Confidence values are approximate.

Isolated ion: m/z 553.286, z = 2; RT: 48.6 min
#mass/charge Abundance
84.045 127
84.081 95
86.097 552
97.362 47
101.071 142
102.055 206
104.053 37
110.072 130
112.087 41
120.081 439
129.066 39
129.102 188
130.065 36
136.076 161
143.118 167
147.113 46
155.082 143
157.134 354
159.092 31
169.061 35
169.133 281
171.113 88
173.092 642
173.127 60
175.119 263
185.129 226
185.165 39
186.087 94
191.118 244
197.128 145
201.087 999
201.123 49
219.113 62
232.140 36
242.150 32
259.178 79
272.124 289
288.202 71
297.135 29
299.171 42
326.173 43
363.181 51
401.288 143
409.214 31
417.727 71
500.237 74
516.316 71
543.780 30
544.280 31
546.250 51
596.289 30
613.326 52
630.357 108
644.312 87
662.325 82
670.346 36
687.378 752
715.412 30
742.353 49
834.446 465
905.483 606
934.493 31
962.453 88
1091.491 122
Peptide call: AEAFGNDILR - 0.99
Mods: none | Calculated mass: 1104.5564 Da | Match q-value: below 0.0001 | Organism: Paracoccus denitrificans | Stretches of unproven order: A1-E2
Fragment assignments:
m/z 175.119: y1
m/z 288.202: y2
m/z 401.288: y3
m/z 516.316: y4
m/z 630.357: y5
m/z 687.378: y6
m/z 834.446: y7
m/z 417.727: y7(2+)
m/z 905.483: y8
m/z 201.087: b2
m/z 272.124: b3
m/z 613.326: y5-NH3
m/z 670.346: y6-NH3
m/z 409.214: y7-NH3(2+)
m/z 173.092: a2
m/z 544.280: p-H2O(2+)
m/z 191.118: internal AF-CO
m/z 219.113: internal AF
m/z 84.045: immonium E-H2O
m/z 86.097: immonium L/I
m/z 102.055: immonium E
m/z 112.087: immonium R-NH3
m/z 120.081: immonium F

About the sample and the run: Organism of origin: Paracoccus denitrificans SD1. Sample details: material: cells. Peptides were produced with trypsin as the protease. The mass spectrometer used was Orbitrap Exploris 480, with HCD as the fragmentation method.